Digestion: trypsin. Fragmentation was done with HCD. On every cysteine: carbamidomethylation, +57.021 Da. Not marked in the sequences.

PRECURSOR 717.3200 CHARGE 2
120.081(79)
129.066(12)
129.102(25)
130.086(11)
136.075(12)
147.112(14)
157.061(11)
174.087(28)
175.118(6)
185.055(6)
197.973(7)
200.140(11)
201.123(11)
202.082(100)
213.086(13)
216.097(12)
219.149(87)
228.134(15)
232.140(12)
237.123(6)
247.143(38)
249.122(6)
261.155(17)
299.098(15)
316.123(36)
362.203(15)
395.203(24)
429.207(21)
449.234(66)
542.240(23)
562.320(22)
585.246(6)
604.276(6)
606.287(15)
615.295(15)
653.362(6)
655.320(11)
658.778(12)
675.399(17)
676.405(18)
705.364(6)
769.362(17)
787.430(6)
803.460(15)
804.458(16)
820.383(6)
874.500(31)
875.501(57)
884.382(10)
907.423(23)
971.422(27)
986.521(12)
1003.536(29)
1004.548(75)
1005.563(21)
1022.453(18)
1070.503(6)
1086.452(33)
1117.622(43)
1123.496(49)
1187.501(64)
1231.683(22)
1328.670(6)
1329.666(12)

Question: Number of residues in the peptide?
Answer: 12 residues long.

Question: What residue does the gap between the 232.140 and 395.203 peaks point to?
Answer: Peak-to-peak difference 163.063; matches tyrosine (Y), residue mass 163.063.

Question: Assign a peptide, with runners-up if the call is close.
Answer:
1) VFTDSDNLM[Oxidation]YGR: confident

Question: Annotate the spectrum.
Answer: y1 = 175.118, y2 = 232.140, y3 = 395.203, y4 = 542.240, y5 = 655.320, y6 = 769.362, y7 = 884.382, y8 = 971.422, y9 = 1086.452, y10 = 1187.501, b2 = 247.143, y6-CH4SO = 705.364, y8-CH4SO = 907.423, y9-CH4SO = 1022.453, y10-CH4SO = 1123.496, y10-H2O^2 = 585.246, y11-H2O^2 = 658.778, a2 = 219.149, imm. F = 120.081, imm. Y = 136.075

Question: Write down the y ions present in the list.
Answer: y1, y2, y3, y4, y5, y6, y7, y8, y9 and y10.

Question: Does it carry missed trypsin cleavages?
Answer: It has none.

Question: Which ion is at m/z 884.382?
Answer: That peak, m/z 884.382, is y7: the last 7 residues (DNLMYGR), charge 1+.